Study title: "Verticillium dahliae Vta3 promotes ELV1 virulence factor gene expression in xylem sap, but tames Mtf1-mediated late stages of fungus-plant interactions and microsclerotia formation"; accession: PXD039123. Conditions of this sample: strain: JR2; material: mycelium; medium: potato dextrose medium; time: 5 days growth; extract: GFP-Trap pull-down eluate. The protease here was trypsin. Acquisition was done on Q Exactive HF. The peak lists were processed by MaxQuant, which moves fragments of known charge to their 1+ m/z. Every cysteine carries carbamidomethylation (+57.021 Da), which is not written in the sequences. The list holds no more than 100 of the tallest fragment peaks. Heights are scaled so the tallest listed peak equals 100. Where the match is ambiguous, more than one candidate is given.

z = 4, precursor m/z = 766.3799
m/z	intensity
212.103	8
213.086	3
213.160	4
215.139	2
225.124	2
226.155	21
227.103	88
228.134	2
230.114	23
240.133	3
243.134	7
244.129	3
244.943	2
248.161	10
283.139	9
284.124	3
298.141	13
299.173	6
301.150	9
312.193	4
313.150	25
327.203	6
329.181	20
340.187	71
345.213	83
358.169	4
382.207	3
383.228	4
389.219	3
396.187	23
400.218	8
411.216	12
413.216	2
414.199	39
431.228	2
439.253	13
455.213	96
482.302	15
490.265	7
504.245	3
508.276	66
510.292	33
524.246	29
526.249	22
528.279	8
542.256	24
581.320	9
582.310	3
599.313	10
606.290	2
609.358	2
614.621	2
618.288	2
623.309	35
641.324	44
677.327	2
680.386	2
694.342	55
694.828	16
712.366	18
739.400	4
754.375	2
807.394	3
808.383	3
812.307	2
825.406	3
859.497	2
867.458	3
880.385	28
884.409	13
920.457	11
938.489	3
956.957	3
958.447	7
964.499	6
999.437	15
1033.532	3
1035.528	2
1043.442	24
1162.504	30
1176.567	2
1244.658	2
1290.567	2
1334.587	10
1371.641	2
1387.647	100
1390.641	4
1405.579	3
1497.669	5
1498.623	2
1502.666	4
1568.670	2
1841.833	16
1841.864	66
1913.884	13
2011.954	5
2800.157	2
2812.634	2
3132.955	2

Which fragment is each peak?
int. QT-H2O (212.103), int. DP (213.086), int. LV (213.160), int. EL-CO (215.139), int. EL-H2O (225.124), int. PK (226.155), int. PE (227.103), int. QV (228.134), int. QT (230.114), int. EL (243.134), y2 (248.161), int. AQT-H2O (283.139), int. APE (298.141), int. QVA (299.173), int. AQT (301.150), b3 (313.150), y3-H2O (327.203), int. TQV (329.181), int. PEL (340.187), y3 (345.213), int. QTQ (358.169), int. PKY (389.219), b4-H2O (396.187), int. TQVA (400.218), b4 (414.199), int. PELV (439.253), int. PELD (455.213), y4-H2O (490.265), int. DPKY (504.245), y4 (508.276), int. PELVA (510.292), b5-H2O (524.246), b5 (542.256), y15 3+ (614.621), int. PKYDN (618.288), y5 (623.309), b6 (641.324), y11 2+ (694.342), b7 (712.366), y13 2+ (808.383), y7 (884.409), b9-H2O (920.457), y16 2+ (956.957), y8 (999.437), b10-H2O (1033.532), y9 (1162.504), y11 (1387.647), y12 (1502.666), y15 (1841.864), y17 (2011.954)

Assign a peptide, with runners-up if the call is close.
(ac)-AAQTQVAPELVAPELDPKYDNFDYPTK (confident, 99%)

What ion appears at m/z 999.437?
The peak at m/z 999.437 is assigned to y8, which represents the last 8 residues (DNFDYPTK), charge 1+.

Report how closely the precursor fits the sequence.
Since the calculated m/z is 766.3803, the error works out to -0.5 ppm.

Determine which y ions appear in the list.
y2, y3, y4, y5, y7, y8, y9, y11, y12, y13, y15, y16 and y17.